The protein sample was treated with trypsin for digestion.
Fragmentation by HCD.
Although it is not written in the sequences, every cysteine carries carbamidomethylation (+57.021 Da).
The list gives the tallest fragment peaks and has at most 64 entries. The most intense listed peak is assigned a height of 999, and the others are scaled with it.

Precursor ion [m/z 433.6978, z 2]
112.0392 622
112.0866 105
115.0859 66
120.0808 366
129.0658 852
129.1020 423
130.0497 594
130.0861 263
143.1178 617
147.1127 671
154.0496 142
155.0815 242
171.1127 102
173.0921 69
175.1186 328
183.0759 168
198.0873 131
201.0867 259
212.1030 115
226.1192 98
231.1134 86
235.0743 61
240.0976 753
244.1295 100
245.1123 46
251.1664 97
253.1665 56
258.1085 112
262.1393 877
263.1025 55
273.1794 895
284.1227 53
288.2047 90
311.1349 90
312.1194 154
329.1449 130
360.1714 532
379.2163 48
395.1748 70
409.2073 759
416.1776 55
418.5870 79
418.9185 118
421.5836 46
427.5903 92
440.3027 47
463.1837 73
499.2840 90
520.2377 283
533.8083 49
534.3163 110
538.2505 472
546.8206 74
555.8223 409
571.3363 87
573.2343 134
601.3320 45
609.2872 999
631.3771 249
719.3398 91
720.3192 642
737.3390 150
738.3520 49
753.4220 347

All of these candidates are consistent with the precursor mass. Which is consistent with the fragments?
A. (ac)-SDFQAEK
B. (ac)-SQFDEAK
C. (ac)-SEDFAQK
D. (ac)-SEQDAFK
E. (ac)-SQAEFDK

E: (ac)-SQAEFDK. Ion matches (b and y): 3 for A, 5 for B, 3 for C, 3 for D and 9 for E.

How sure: 99%
Ion assignments:
609.29  y5
262.14  y2
409.21  y3
240.10  b2-H2O
147.11  y1
720.32  y6-NH3
130.05  b1
360.17  y6-H2O 2+
538.25  y4
129.10  y1-H2O
120.08  imm. F
520.24  y4-H2O
130.09  y1-NH3
201.09  AE internal
183.08  AE-H2O internal
312.12  b3-NH3
737.34  y6
329.14  b3
258.11  b2
244.13  y2-H2O
719.34  y6-H2O
311.13  b3-H2O
463.18  AEFD internal
173.09  AE-CO internal
263.10  FD internal
245.11  y2-NH3